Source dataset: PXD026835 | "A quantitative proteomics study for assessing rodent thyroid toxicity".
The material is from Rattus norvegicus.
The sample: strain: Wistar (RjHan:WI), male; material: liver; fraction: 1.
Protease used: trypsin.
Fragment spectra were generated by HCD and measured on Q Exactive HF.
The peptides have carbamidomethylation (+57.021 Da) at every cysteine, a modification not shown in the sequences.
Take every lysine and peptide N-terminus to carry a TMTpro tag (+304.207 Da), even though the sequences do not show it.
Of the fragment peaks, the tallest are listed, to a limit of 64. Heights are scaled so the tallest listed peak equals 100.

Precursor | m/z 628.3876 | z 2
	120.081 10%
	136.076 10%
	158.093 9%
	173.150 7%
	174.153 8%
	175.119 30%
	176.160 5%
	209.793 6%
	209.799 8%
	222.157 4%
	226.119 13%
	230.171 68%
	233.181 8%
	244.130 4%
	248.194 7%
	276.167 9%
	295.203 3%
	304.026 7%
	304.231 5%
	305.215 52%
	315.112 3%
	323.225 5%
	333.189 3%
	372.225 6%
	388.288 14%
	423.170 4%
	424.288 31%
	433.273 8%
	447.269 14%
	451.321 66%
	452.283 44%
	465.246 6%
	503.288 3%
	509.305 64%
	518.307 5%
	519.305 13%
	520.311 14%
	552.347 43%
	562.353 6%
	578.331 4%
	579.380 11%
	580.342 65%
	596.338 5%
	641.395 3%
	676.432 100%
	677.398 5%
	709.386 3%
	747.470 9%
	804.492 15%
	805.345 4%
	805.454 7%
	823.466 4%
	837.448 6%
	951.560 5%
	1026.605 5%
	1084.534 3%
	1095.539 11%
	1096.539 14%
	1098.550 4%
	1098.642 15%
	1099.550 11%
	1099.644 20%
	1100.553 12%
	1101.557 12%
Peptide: FAGPAGK [50%] or AFGPAGK [10%] or anything else [40%]
The order of two neighbouring residues is in doubt.
Explained peaks, taking the likeliest candidate:
y4	676.432
y1	451.321
b3	580.342
intact tag	305.215
b1	452.283
a3	552.347
a1	424.288
y6	804.492
internal-AGP	226.119
y3	579.380
immonium F	120.081
b6	805.454
y3-NH3	562.353
b4	677.398